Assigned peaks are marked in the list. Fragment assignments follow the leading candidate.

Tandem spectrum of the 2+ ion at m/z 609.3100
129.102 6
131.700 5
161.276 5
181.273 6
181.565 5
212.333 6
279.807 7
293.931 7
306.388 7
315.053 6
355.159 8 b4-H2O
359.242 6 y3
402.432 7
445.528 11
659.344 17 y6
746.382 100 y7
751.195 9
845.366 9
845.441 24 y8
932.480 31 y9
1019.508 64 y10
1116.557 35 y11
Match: TPSSVSGNELAR
Confidence: secure
PTMs: none
Formula: C49H84N16O20
Monoisotopic mass: 1216.6048 Da
Intensity explained: 75%
Bonds covered: 7 of 11
Precursor neutral mass: 1216.605 Da
Residues whose order the peaks leave open: G7-E9, L10-R12

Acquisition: Organism(s): Arabidopsis thaliana. Soluble leaf proteins immunoprecipitated with anti-YFP µMACS beads; TCA precipitation, microwave trypsin digestion, optional Phoenix cleanup; nanoAcquity C18 90-min gradient, Q Exactive DDA top12 HCD; MaxQuant. Sample details: strain: Col-0; extract: anti-YFP co-immunoprecipitate. The proteins underwent trypsin digestion. Instrument for these spectra: Q Exactive. Where isotope peaks gave a fragment's charge, it was converted to its singly charged m/z.